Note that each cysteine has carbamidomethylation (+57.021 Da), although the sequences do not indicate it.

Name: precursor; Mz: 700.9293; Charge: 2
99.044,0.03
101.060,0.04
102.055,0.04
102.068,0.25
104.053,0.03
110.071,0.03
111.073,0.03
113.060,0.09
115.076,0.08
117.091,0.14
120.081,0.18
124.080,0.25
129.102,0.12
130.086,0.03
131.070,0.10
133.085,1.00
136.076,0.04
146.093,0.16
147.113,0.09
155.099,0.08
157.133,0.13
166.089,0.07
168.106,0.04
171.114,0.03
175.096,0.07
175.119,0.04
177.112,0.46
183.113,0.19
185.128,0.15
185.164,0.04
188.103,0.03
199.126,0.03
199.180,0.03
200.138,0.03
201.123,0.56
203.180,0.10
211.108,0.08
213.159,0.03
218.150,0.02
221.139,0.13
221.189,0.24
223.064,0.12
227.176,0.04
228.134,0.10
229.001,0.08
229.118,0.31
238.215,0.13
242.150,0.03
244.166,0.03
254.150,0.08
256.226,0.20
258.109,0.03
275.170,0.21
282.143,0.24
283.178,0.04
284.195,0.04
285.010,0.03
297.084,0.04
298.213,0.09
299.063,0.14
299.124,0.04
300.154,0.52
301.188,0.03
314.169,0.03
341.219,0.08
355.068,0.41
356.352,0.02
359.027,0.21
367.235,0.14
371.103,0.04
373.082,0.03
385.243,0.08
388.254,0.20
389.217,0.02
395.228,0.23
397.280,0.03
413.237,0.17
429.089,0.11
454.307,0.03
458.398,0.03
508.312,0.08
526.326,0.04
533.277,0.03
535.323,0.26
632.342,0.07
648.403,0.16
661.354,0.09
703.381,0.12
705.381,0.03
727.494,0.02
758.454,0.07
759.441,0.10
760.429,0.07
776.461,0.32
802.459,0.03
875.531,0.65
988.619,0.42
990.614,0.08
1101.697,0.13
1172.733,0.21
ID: EVALLVQIFLGAK (very high, 99%)
Modified residues: none; Chemical formula: C67H113N15O17; Monoisotopic mass: 1399.8439 Da; Error: +0.1 ppm; Intensity explained: 50%; Bonds covered: 11 of 12; Organism: Nasonia vitripennis
What each peak is:
mz,ion
875.53,y8
201.12,a2
300.15,b3
988.62,y9
776.46,y7
229.12,b2
535.32,y5
282.14,b3-H2O
395.23,b4-H2O
1172.73,y11
275.17,y3
388.25,y4
120.08,imm(F)
413.24,b4
648.40,y6
185.13,int AL
1101.70,y10
157.13,int AL-CO
129.10,y1-H2O
759.44,y7-NH3
228.13,int VQ
147.11,y1
298.21,int ALL
508.31,b5-H2O
341.22,int LVQ
211.11,b2-H2O
385.24,a4
227.18,int LL
526.33,b5
284.20,int VAL
102.06,a1
185.16,int LV-CO
199.18,int LL-CO
242.15,int QI
397.28,int VALL
130.09,y1-NH3
213.16,int LV
200.14,y2-H2O
171.11,int VA
218.15,y2
389.22,int QIF

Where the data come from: The sample was taken from Nasonia vitripennis. Enzyme used for proteolysis: trypsin. Acquired on Q Exactive HF.